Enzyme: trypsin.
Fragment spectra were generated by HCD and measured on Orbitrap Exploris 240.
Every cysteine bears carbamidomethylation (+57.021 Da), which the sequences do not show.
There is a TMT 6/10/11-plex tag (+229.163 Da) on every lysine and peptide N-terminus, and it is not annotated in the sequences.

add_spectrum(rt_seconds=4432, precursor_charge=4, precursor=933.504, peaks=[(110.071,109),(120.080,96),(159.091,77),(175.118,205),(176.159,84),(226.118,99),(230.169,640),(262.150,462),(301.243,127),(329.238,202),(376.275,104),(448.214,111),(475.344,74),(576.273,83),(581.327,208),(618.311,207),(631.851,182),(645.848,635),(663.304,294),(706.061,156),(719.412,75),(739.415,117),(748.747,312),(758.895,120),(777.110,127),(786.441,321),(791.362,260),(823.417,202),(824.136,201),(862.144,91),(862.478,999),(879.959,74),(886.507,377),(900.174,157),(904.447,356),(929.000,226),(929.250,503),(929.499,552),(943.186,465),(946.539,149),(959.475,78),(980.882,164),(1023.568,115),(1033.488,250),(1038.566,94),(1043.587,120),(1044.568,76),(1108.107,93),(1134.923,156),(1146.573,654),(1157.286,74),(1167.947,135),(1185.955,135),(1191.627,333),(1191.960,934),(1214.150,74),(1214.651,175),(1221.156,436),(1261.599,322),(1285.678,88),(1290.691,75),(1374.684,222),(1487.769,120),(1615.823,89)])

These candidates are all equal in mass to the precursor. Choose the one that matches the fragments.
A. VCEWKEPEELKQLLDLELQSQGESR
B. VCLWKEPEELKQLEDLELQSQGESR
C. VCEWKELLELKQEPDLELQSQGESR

Select A (VCEWKEPEELKQLLDLELQSQGESR). Series b and y, matched ions: 37 for A, 19 for B and 26 for C.

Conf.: 0.99
Peaks accounted for:
159.09,immonium W
175.12,y1
230.17,intact tag
262.15,y2
301.24,a1
329.24,b1
448.21,y4
576.27,y5
581.33,b5++
618.31,b3
645.85,b6++
663.30,y6
706.06,b11+++
748.75,b12+++
758.90,b8++
786.44,b13+++
791.36,y7
823.42,b9++
824.14,b14+++
862.48,b15+++
879.96,b10++
900.17,b16+++
904.45,y8
929.00,precursor-H2O++++
929.25,precursor-NH3++++
929.50,precursor-NH3++++ M+1
943.19,b17+++
980.88,b18+++
1023.57,b19+++
1033.49,y9
1038.57,y22+++
1043.59,y16++
1108.11,y17++
1134.92,y24+++
1146.57,y10
1157.29,b23+++
1221.16,y19++
1261.60,y11
1285.68,y20++
1290.69,b6
1374.68,y12
1487.77,y13
1615.82,y14